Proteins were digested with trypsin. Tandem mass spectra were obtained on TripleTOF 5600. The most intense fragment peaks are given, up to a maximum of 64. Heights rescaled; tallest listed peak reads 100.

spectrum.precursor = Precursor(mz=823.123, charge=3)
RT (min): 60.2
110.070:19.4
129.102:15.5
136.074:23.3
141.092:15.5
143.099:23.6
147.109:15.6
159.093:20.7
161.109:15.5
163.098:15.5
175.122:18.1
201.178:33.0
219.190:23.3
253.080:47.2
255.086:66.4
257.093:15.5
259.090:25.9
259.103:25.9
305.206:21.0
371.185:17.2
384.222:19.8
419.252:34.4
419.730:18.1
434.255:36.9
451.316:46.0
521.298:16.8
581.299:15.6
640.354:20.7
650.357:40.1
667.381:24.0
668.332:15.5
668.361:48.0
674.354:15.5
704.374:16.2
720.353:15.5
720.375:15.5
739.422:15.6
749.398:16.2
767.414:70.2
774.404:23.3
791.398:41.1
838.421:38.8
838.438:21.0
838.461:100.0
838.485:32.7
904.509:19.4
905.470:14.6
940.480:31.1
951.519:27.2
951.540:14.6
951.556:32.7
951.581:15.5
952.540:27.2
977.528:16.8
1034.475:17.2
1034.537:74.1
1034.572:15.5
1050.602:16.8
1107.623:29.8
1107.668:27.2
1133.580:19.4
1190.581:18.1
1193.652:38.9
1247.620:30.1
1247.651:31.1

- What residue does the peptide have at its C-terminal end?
  R (arginine).

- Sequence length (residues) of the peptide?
  It contains 22 residues.

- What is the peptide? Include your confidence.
  (itraq8)-EFSVAIVGIGGVGSVAAEMLTR
How sure: 0.99

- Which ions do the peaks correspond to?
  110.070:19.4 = n/a
129.102:15.5 = n/a
136.074:23.3 = n/a
141.092:15.5 = n/a
143.099:23.6 = n/a
147.109:15.6 = n/a
159.093:20.7 = n/a
161.109:15.5 = n/a
163.098:15.5 = n/a
175.122:18.1 = y(1)
201.178:33.0 = n/a
219.190:23.3 = n/a
253.080:47.2 = n/a
255.086:66.4 = n/a
257.093:15.5 = n/a
259.090:25.9 = n/a
259.103:25.9 = n/a
305.206:21.0 = n/a
371.185:17.2 = n/a
384.222:19.8 = n/a
419.252:34.4 = n/a
419.730:18.1 = n/a
434.255:36.9 = b(1)
451.316:46.0 = n/a
521.298:16.8 = n/a
581.299:15.6 = n/a
640.354:20.7 = a(3)
650.357:40.1 = b(3)-H2O
667.381:24.0 = n/a
668.332:15.5 = n/a
668.361:48.0 = b(3)
674.354:15.5 = n/a
704.374:16.2 = n/a
720.353:15.5 = n/a
720.375:15.5 = y(6)
739.422:15.6 = n/a
749.398:16.2 = n/a
767.414:70.2 = b(4)
774.404:23.3 = n/a
791.398:41.1 = y(7)
838.421:38.8 = n/a
838.438:21.0 = n/a
838.461:100.0 = b(5)
838.485:32.7 = n/a
904.509:19.4 = n/a
905.470:14.6 = n/a
940.480:31.1 = n/a
951.519:27.2 = n/a
951.540:14.6 = b(6)
951.556:32.7 = n/a
951.581:15.5 = n/a
952.540:27.2 = n/a
977.528:16.8 = y(9)
1034.475:17.2 = n/a
1034.537:74.1 = y(10)
1034.572:15.5 = n/a
1050.602:16.8 = b(7)
1107.623:29.8 = b(8)
1107.668:27.2 = n/a
1133.580:19.4 = y(11)
1190.581:18.1 = n/a
1193.652:38.9 = n/a
1247.620:30.1 = n/a
1247.651:31.1 = y(13)

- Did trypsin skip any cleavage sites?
  Count: 0.

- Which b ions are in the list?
  b1, b3, b4, b5, b6, b7 and b8.

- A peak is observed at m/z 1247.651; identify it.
  The peak at m/z 1247.651 comes from y(13), that is, the last 13 residues (GGVGSVAAEMLTR), charge 1+.